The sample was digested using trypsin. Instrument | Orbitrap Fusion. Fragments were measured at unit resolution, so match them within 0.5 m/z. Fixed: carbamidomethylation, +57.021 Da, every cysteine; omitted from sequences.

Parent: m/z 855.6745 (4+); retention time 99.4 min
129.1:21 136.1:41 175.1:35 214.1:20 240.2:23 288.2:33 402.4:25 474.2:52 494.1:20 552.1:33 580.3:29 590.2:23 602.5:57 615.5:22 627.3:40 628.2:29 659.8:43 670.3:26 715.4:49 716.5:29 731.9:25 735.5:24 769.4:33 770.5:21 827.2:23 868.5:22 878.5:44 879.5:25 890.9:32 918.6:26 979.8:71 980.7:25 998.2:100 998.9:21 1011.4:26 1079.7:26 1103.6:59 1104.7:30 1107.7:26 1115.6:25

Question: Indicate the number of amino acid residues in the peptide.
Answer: Residue count: 29.

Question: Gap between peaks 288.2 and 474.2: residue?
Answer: Here the gap is 186.0, a match for tryptophan (W) with its residue mass of 186.1.

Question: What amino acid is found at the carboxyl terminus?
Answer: R, arginine.

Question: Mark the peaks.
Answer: 129.1 [a1], 136.1 [Y immonium], 175.1 [y1], 288.2 [y2], 474.2 [y3], 627.3 [b5], 715.4 [y5], 716.5 [y5 13C], 735.5 [y18+++], 769.4 [b7], 770.5 [b7 13C], 878.5 [y6], 879.5 [y6 13C], 998.2 [b18++], 1115.6 [b10]

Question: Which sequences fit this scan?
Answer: RDEIIAAM(ox)AQTAKPYFGDVAEM(ox)TYLQWLR
Estimated probability: 0.99

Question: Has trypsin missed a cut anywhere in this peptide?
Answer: 1 missed: after R1.

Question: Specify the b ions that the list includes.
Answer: b5, b7, b10 and b18.